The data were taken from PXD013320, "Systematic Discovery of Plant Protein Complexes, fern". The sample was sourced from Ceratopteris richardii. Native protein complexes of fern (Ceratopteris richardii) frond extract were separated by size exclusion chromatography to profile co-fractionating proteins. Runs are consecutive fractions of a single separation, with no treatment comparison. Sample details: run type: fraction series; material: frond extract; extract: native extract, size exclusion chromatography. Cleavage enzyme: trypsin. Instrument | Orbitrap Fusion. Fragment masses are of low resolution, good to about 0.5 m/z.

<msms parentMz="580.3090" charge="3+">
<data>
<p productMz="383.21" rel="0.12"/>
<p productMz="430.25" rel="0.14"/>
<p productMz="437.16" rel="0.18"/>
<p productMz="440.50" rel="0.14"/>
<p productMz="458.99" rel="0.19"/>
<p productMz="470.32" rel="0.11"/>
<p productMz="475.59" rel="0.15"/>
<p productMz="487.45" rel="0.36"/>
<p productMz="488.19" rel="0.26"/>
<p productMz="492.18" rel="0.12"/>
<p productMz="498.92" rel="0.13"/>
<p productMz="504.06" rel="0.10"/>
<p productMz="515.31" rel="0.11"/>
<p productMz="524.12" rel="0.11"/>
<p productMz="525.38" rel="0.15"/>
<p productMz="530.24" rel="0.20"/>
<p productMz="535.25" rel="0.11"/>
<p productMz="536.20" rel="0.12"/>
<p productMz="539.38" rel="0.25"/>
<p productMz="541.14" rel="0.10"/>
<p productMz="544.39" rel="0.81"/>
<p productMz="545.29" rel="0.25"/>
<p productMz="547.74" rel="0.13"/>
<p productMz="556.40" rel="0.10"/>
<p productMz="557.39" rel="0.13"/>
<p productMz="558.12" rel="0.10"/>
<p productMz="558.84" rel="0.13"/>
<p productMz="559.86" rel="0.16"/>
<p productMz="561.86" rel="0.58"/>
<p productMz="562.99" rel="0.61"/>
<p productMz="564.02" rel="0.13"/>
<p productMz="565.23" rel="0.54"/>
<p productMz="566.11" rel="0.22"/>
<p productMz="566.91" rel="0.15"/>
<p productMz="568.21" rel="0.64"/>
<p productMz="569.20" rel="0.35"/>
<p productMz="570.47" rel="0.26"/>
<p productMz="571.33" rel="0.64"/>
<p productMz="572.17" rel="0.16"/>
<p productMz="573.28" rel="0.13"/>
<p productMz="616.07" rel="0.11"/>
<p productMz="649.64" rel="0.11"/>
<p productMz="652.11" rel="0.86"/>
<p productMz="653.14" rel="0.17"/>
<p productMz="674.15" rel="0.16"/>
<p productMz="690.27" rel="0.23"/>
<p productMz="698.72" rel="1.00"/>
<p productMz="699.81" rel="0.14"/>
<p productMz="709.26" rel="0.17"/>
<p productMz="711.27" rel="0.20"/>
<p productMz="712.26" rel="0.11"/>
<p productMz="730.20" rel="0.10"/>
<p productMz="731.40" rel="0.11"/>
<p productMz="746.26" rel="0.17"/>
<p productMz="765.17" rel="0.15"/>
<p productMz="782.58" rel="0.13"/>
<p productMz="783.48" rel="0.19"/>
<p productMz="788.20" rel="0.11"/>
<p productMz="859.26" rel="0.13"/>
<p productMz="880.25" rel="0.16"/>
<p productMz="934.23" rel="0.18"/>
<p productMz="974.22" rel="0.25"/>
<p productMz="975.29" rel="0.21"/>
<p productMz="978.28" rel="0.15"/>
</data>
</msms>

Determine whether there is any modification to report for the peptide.
No, nothing to report.

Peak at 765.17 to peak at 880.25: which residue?
Taking the difference yields 115.08, in agreement with aspartate (D), residue mass 115.03.

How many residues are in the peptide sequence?
Residues: 15.

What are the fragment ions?
y3 +DFR = 437.16; y4 +Q = 565.23; y5 +S = 652.11; y6 +L = 765.17; y7 +D = 880.25; b7 = 746.26; b8 +L = 859.26; b8(2+) = 430.25; b9(2+) +D = 487.45; b10(2+) +L = 544.39; b13(2+) +SQD = 709.26; y4 13C = 566.11; y5 13C = 653.14

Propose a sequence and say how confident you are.
- VHIPIEGLDLSQDFR (confidence 0.99)

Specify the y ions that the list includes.
y3, y4, y5, y6 and y7.